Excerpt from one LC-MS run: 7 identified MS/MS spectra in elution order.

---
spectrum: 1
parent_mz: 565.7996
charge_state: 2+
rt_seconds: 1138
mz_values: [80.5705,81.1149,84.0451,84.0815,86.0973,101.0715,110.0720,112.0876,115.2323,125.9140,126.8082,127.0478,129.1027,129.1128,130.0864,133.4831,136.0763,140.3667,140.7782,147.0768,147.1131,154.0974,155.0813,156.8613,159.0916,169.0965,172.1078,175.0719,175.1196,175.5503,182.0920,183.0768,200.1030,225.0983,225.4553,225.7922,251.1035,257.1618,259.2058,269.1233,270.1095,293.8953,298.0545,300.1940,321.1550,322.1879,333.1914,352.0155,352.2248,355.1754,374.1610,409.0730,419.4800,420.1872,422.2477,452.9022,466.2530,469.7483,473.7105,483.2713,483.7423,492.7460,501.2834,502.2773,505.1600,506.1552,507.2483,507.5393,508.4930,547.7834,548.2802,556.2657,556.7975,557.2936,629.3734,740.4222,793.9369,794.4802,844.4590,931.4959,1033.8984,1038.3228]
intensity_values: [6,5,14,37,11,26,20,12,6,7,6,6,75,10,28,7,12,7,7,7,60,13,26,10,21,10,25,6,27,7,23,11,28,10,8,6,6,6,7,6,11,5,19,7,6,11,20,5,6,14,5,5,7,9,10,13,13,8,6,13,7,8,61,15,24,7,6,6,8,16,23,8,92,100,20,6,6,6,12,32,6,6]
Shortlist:
- QASSQKPAWK	almost certain
PTMs: none; Elemental formula: C50H79N15O15; Precursor error: -3.0 ppm
Assignments: imm Q-NH3 = 84.0451, imm K-NH3 = 84.0815, a1 = 101.0715, y1-H2O = 129.1027, y1-NH3 = 130.0864, int SS-CO = 147.0768, y1 = 147.1131, imm W = 159.0916, int PA = 169.0965, a2 = 172.1078, int SS = 175.0719, b2-H2O = 182.0920, b2-NH3 = 183.0768, b2 = 200.1030, int QK = 257.1618, b3-H2O = 269.1233, b3-NH3 = 270.1095, y2 = 333.1914, int PAW = 355.1754, b4 = 374.1610, y8 2+ = 466.2530, y4-H2O = 483.2713, b9-H2O 2+ = 483.7423, b9 2+ = 492.7460, y4 = 501.2834, prec-H2O 2+ = 556.7975, prec-NH3 2+ = 557.2936, y5 = 629.3734, y7 = 844.4590, y8 = 931.4959

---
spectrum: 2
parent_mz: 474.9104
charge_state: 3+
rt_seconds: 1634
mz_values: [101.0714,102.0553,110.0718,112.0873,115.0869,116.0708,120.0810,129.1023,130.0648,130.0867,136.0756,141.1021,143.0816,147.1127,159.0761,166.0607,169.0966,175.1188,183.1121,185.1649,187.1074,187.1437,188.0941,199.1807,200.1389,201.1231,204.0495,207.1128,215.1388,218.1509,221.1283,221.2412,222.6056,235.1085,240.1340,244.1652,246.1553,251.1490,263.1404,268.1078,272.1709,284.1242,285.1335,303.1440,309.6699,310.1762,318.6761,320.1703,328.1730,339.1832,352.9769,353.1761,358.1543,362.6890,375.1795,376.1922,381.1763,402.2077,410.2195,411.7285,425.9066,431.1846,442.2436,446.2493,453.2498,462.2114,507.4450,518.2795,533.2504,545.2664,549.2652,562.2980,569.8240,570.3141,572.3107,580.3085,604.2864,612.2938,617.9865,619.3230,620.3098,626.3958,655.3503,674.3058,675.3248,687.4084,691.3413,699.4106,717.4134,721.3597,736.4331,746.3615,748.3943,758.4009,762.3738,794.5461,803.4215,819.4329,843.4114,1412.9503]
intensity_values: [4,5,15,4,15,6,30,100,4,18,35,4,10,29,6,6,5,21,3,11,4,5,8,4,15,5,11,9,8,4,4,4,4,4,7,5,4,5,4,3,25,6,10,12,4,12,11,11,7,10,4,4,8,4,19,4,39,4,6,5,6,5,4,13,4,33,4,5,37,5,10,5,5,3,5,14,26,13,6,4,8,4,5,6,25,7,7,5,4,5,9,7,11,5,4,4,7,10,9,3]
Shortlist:
- AKPPADPAAAASPCR	almost certain
PTMs: none; Elemental formula: C60H99N19O19S; Precursor error: +0.6 ppm
Assignments: imm R-NH3 = 112.0873, y1 = 175.1188, b2-NH3 = 183.1121, y3 2+ = 188.0941, b2 = 200.1389, y4-H2O 2+ = 222.6056, int PAA = 240.1340, int PAD = 284.1242, b7 2+ = 339.1832, y3-NH3 = 358.1543, y3 = 375.1795, int PPAD = 381.1763, b9 2+ = 410.2195, y4 = 462.2114, y5 = 533.2504, int PPADPA = 549.2652, b6-H2O = 562.2980, b6 = 580.3085, y6 = 604.2864, y13 2+ = 612.2938, y7 = 675.3248, y8 = 746.3615, b8 = 748.3943, b9 = 819.4329, y9 = 843.4114

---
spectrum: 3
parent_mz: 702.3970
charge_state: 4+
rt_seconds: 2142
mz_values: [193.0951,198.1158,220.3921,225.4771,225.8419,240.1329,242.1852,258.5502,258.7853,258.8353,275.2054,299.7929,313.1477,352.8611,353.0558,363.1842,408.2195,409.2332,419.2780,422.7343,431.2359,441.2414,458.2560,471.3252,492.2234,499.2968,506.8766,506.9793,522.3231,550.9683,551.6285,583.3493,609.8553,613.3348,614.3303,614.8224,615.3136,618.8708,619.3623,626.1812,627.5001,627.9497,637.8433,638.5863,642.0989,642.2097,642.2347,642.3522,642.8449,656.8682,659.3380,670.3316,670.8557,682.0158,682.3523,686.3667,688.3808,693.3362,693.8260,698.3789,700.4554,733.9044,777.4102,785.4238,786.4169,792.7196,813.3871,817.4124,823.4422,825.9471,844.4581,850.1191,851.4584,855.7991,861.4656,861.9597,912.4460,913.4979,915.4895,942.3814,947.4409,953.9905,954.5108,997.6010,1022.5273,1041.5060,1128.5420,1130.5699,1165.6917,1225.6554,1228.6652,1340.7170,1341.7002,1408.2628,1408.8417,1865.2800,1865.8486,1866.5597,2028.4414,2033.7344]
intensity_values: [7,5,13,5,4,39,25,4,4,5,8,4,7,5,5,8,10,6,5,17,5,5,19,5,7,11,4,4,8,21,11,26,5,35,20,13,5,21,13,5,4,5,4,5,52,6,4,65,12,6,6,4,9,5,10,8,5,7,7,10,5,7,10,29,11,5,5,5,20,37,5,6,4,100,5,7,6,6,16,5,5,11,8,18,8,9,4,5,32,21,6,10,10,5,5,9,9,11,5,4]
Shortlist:
- LKPPTLIHGQAPSAGLPSQKPKEQQR	almost certain
PTMs: none; Elemental formula: C124H208N38O36; Precursor error: -0.9 ppm
Assignments: b2 = 242.1852, int PSQ = 313.1477, y10 3+ = 409.2332, y3 = 431.2359, int PSQK = 441.2414, int PPTLI = 522.3231, y15 3+ = 550.9683, y10 2+ = 613.3348, b12-NH3 2+ = 618.8708, y24 4+ = 642.0989, y24 4+ M+1 = 642.3522, y19 3+ = 682.0158, y19 3+ M+1 = 682.3523, y5 = 688.3808, y12 2+ = 698.3789, y13 2+ = 733.9044, y14 2+ = 777.4102, y6 = 785.4238, y23 3+ = 823.4422, y15 2+ = 825.9471, y24 3+ = 855.7991, y16 2+ = 861.4656, y16 2+ M+1 = 861.9597, y18 2+ = 953.9905, y19 2+ = 1022.5273, y10 = 1225.6554

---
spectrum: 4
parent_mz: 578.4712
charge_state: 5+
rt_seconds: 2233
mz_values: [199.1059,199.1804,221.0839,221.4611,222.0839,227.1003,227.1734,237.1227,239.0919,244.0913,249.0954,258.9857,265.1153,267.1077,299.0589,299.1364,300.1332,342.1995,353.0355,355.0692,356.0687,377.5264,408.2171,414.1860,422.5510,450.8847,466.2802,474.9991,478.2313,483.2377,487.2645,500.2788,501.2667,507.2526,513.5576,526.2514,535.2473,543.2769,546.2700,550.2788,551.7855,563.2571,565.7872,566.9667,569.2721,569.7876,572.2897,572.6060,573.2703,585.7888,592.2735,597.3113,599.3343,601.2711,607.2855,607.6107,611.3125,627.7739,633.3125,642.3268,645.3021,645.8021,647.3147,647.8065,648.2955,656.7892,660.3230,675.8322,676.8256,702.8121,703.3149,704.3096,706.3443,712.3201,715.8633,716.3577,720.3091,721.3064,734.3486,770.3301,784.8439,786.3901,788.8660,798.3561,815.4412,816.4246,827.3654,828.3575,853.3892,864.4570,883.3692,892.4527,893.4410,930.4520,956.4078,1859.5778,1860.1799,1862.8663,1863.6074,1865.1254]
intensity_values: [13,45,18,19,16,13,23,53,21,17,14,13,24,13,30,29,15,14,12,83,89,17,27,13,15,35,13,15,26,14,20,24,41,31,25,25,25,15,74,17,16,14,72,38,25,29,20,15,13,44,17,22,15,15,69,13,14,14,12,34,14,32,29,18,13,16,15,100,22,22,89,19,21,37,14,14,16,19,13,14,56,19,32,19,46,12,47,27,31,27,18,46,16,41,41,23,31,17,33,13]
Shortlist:
- RETIVHQHEYGPEENLEDDMYRK	almost certain
PTMs: none; Elemental formula: C123H186N36O43S; Precursor error: +0.0 ppm
Assignments: b9 3+ = 377.5264, y6 2+ = 414.1860, b11 3+ = 450.8847, y3 = 466.2802, b12 3+ = 483.2377, b4 = 500.2788, b8 2+ = 501.2667, y12 3+ = 513.5576, b13 3+ = 526.2514, y8 2+ = 535.2473, b9 2+ = 565.7872, b14 3+ = 569.2721, y9 2+ = 592.2735, y4 = 597.3113, b15 3+ = 607.2855, b10 2+ = 647.3147, y10 2+ = 656.7892, b11 2+ = 675.8322, y11-H2O 2+ = 712.3201, y11 2+ = 721.3064, b13 2+ = 788.8660, y13 2+ = 798.3561, y6 = 827.3654, b14 2+ = 853.3892, b7 = 864.4570, y7 = 956.4078

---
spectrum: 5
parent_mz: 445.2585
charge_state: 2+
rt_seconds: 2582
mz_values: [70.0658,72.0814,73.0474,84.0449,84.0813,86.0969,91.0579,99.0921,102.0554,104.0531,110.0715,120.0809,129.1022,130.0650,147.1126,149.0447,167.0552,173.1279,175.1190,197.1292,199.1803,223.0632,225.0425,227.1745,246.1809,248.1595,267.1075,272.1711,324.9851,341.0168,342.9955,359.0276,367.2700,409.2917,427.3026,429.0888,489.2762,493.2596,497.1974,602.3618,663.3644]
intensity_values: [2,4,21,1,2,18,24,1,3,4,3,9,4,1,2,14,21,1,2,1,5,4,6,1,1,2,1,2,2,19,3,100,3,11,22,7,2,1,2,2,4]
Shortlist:
- SSLINSLR	highly likely
PTMs: none; Elemental formula: C37H68N12O13; Precursor error: -0.5 ppm
Assignments: imm L/I = 86.0969, y1 = 175.1190, y4 = 489.2762, y5 = 602.3618

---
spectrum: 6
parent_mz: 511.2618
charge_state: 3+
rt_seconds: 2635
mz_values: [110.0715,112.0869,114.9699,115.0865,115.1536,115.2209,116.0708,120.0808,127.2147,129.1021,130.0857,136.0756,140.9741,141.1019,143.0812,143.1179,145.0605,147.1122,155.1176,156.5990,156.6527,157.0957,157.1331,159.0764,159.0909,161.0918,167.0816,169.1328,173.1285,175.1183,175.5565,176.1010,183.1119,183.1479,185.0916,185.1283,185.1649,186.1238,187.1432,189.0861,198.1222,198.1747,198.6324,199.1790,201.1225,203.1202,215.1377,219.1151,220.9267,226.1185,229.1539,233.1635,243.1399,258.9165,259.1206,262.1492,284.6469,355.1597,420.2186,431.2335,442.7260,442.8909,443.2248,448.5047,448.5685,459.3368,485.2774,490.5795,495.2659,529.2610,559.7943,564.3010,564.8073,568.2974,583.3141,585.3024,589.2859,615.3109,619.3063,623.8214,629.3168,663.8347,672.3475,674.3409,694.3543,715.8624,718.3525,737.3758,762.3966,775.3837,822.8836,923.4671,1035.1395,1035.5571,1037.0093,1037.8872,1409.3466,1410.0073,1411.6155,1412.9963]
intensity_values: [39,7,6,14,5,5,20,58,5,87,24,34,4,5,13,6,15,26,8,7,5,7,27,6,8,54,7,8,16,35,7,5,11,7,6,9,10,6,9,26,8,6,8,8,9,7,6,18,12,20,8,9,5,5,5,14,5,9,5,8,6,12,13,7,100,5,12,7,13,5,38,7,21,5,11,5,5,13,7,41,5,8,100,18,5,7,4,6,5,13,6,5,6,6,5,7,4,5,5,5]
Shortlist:
- TSPQELSEELSRR	almost certain
PTMs: none; Elemental formula: C62H106N20O25; Precursor error: -0.1 ppm
Assignments: imm R-NH3 = 112.0869, a2 = 161.0918, y1 = 175.1183, b2 = 189.0861, int PQE = 355.1597, y11 3+ = 448.5685, y8 2+ = 495.2659, y9 2+ = 559.7943, y10-NH3 2+ = 615.3109, y10 2+ = 623.8214, y11-NH3 2+ = 663.8347, y11 2+ = 672.3475, y12 2+ = 715.8624

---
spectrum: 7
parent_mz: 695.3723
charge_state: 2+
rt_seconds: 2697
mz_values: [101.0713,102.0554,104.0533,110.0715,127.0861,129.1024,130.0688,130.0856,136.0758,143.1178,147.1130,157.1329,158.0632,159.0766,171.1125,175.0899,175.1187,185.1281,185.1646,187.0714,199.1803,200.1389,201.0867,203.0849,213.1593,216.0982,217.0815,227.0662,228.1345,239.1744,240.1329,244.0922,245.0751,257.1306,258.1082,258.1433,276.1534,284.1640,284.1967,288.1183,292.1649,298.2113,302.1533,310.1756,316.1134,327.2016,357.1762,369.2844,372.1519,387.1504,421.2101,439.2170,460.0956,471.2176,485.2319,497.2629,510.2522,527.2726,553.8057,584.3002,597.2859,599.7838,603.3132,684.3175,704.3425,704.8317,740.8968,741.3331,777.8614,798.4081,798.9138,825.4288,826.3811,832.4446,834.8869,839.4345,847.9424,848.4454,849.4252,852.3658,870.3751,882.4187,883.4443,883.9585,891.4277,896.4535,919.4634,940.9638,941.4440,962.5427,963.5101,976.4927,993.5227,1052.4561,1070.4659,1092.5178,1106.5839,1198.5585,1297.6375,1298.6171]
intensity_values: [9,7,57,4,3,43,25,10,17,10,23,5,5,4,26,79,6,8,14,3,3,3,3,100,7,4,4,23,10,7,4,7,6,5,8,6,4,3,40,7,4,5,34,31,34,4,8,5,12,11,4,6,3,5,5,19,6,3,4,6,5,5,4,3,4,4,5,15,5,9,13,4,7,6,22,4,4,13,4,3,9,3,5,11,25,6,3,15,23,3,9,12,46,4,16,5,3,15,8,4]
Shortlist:
- ALLEMAEEKTVR	highly likely
PTMs: none; Elemental formula: C59H104N16O20S; Precursor error: -2.4 ppm
Assignments: imm E = 102.0554, imm M = 104.0533, a2 = 157.1329, y1 = 175.1187, b2 = 185.1281, b3 = 298.2113, y10 2+ = 603.3132, y7 = 832.4446
Likely also present: MAVLNEQVKEAEGSSAEYK, charge 3, m/z 695.00; its peaks: y1 = 147.1130, b2 = 203.0849, b3 = 302.1533, y2 = 310.1756, y3 = 439.2170, y4 = 510.2522, y5 = 597.2859, y6 = 684.3175, y10 = 1070.4659, y11 = 1198.5585

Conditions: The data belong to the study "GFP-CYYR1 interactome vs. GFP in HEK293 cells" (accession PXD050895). Source species: Homo sapiens. The study asks which proteins interact with the previously uncharacterised protein CYYR1. HEK293 cells were transfected with GFP-CYYR1 or GFP alone, and lysates were purified on GFP-Trap resin and compared by label-free quantitative proteomics, with five biological replicates per condition. GFP-Trap pull-down from transfected HEK293 lysates, on-bead trypsin/LysC digestion, C18 StageTip desalting; nanoLC (50 cm C18, 91 min gradient) on Q Exactive HF-X, data-dependent top-20 HCD, label-free quantification. Enzyme used for proteolysis: trypsin. Recorded with HCD fragmentation (instrument: Q Exactive HF-X).